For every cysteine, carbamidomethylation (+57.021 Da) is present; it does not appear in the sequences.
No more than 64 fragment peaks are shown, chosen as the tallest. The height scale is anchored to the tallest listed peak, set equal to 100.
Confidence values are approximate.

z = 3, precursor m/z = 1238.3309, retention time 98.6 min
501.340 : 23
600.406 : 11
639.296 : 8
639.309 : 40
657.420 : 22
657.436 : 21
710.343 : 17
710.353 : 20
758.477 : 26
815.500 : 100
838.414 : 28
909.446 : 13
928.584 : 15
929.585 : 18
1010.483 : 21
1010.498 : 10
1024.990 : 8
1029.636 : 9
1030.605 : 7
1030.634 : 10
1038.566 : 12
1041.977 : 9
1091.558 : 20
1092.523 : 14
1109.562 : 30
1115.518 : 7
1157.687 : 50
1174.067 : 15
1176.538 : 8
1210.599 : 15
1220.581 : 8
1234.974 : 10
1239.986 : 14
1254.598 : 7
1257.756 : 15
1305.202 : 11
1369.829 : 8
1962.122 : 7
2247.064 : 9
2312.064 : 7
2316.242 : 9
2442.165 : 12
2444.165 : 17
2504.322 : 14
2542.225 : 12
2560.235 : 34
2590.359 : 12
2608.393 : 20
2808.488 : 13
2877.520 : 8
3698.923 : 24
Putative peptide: NADPQLAQATVTWNQNTNQFTLVGATIGTGVLAVAK
Posterior probability: 0.90
Competing matches: none in contention
Molecular formula: C163H262N46O53
Monoisotopic mass: 3711.9220 Da
Share of listed intensity explained: 54%
Backbone bonds with an ion: 16 of 35
Peaks accounted for:
y5 501.340
y6 600.406
b6 639.309
y7 657.436
b7 710.343
y8 758.477
y9 815.500
b8 838.414
b9 909.446
y10 928.584
b10 1010.483
y11 1029.636
y11 M+1 1030.634
b11-H2O 1091.558
b11-NH3 1092.523
b11 1109.562
y13 1157.687
b12 1210.599
y15 1369.829

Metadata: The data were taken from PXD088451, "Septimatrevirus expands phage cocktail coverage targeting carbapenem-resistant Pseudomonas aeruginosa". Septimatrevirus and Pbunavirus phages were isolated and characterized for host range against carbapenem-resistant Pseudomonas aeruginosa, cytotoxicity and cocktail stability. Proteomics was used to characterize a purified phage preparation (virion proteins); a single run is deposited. The peptides result from digestion with trypsin. Instrument: timsTOF HT.